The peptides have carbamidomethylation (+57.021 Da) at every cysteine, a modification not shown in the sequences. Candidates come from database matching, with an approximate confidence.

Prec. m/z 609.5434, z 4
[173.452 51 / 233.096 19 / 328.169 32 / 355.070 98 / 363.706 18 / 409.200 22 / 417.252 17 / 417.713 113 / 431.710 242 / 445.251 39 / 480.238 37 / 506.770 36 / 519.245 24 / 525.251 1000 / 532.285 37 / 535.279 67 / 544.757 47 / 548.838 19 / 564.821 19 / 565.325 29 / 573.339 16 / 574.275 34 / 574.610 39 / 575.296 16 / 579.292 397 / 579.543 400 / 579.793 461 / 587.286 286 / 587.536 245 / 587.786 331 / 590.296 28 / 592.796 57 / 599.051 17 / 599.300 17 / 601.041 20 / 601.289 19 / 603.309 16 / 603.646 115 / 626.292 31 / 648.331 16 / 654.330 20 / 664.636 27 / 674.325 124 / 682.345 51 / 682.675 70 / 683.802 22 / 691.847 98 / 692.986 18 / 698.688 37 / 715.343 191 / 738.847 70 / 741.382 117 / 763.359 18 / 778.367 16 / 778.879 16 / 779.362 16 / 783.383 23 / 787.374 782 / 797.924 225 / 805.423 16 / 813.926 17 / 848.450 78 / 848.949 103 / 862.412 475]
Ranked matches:
1. SHLVDYFPEYDGPQRDAQAAR (90%)
PTMs: none
Chemical formula: C107H155N31O35
Calculated monoisotopic mass: 2434.1302 Da
Precursor neutral mass: 2434.144 Da
Termini: one end was not made by the enzyme
Residues the ladder does not order: H2-Y6, P13-A17, Q18-R21
Annotated peaks: 431.710 -> b7^2, 445.251 -> y4, 480.238 -> b8^2, 506.770 -> y9^2, 525.251 -> y14^3, 535.279 -> y10^2, 544.757 -> b9^2, 574.275 -> y15^3, 574.610 -> y15^3 isotope, 587.786 -> y20^4, 592.796 -> y11^2, 626.292 -> b10^2, 674.325 -> y12^2, 683.802 -> b11^2, 715.343 -> b6, 738.847 -> y13^2, 778.367 -> y14-H2O^2, 783.383 -> y20^3, 787.374 -> y14^2, 862.412 -> b7

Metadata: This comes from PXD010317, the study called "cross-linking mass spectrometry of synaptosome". Organism of origin: Mus musculus. Synaptosomes/microsomes isolated by sucrose-gradient centrifugation, cross-linked with 1 mM DSSO, reduced, alkylated, Lys-C/trypsin digested, SCX fractionated; C18 reversed-phase LC on Orbitrap with CID-MS2-MS3-ETD-MS2 acquisition. Conditions of this sample: run type: fraction series; strain: C57BL/6; material: cerebellum; extract: synaptosome fraction; treatment: DSSO cross-linking; fraction: SCX fraction 19. Proteins were subjected to digestion with trypsin. Acquisition: CID on LTQ Orbitrap Elite.